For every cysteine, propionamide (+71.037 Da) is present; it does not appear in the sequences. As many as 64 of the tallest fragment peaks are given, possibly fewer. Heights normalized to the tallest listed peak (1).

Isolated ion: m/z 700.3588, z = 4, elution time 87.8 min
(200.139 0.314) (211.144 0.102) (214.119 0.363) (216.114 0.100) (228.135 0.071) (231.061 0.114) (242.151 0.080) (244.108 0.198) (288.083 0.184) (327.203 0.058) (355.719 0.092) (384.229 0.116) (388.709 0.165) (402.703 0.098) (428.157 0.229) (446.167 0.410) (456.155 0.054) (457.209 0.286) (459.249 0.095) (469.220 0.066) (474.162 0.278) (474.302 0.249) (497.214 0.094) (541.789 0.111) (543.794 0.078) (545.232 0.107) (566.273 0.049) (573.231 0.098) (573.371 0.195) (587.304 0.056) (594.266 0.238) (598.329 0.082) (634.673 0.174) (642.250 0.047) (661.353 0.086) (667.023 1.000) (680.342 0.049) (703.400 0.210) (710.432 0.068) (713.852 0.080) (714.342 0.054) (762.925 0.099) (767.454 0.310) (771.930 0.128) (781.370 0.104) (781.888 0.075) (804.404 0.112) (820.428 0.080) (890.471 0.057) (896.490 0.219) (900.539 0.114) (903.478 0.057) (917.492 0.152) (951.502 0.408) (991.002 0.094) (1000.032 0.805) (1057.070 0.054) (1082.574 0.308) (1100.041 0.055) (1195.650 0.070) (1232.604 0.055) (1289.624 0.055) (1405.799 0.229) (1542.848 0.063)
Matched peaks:
  667.023 y17^3+
  1000.032 y17^2+
  446.167 a4
  951.502 y16^2+
  214.119 internal VN
  200.139 internal NL-CO
  767.454 y7
  1082.574 y9
  457.209 internal PPFD
  474.162 b4
  474.302 y4
  594.266 internal PPFDH
  1405.799 y12
  896.490 y8
  703.400 y12^2+
  244.108 internal GW
  573.371 y5
  288.083 b3
  634.673 y16^3+
  771.930 y13^2+
  384.229 y7^2+
  231.061 b2
  541.789 y9^2+
  545.232 a5
  211.144 internal LP
  216.114 internal GW-CO
  762.925 y13-H2O^2+
  573.231 b5
  497.214 internal PFDH
  355.719 y6^2+
  598.329 y10^2+
  228.135 internal NL
  1195.650 y10
  710.432 y6
  1542.848 y13
  327.203 internal VNL
  456.155 b4-H2O
Proposed sequence: N[+0.9840]DGWVNLPPFDHPLIWEGHVSLVR 95%
Modified residues: deamidation on N1; Chemical formula: C131H188N34O35; Explained intensity: 78%; Backbone bonds with an ion: 15 of 23; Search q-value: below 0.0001; Taxon: Bos taurus; Neutral mass: 2797.406 Da; Order not shown by the fragments: N1-D2, N6-L7, P9-D11, P13-L14, S21-R24

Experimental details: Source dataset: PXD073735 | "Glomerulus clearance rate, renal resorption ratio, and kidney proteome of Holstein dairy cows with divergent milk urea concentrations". Sample organism: Bos taurus. Sample conditions: strain: German Holstein; material: kidney cortex and medulla; medium: total mixed ration, 15% crude protein. For digestion, trypsin was used. Recorded on Q Exactive HF.